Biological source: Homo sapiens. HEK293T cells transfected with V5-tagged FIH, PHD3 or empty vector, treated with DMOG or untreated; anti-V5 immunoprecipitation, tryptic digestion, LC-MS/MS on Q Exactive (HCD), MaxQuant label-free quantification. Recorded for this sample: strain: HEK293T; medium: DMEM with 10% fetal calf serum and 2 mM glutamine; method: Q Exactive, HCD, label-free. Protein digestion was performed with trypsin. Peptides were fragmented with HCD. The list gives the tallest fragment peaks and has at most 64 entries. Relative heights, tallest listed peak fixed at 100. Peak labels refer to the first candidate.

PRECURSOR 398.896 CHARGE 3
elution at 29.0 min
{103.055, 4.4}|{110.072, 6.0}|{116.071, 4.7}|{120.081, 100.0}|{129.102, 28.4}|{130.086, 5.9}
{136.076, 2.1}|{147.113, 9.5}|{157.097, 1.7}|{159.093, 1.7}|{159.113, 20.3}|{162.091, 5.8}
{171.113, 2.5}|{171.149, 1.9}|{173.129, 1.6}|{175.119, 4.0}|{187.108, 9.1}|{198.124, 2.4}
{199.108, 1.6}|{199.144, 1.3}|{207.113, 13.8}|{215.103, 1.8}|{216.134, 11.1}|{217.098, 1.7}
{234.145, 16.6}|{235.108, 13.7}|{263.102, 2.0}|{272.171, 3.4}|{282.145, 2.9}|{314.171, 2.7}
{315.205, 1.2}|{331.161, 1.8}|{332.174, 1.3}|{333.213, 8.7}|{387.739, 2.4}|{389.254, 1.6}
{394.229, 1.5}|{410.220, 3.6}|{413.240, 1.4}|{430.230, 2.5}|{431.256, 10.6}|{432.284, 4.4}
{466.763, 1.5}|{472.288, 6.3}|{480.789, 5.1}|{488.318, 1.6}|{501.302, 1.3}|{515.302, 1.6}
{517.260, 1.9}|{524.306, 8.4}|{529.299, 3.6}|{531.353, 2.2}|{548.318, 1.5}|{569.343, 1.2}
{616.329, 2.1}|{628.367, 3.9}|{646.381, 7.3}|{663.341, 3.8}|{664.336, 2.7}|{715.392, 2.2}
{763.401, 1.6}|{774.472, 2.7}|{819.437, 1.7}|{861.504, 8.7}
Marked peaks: 147.113: y1 +K, 234.145: y2 +S, 333.213: y3 +V, 432.284: y4 +V, 531.353: y5 +V, 646.381: y6 +D, 774.472: y7 +K, 387.739: y7++, 861.504: y8 +S, 431.256: y8++, 480.789: y9++ +V, 524.306: y10++ +S, 235.108: b2 +FS, 664.336: b6, 763.401: b7 +V, 129.102: y1-H2O, 130.086: y1-NH3, 216.134: y2-H2O, 315.205: y3-H2O, 628.367: y6-H2O, 515.302: y10-H2O++, 217.098: b2-H2O, 207.113: a2, 159.113: internal SV-CO, 171.149: internal VV-CO, 187.108: internal SV, 199.144: internal VV, 215.103: internal DV, 314.171: internal DVV, 331.161: internal SKD, 413.240: internal DVVV, 430.230: internal VSKD, 120.081: imm. F
Ranked matches: {"FSVSKDVVVSK": 0.99}
Mods: none; Formula: C54H91N13O17; Monoisotopic mass: 1193.6656 Da; Explained intensity: 79%; From protein: Transcription factor E4F1 (E4F1, Q66K89); Protein's organism: Homo sapiens; Precursor neutral mass: 1193.666 Da; Residues whose order the peaks leave open: none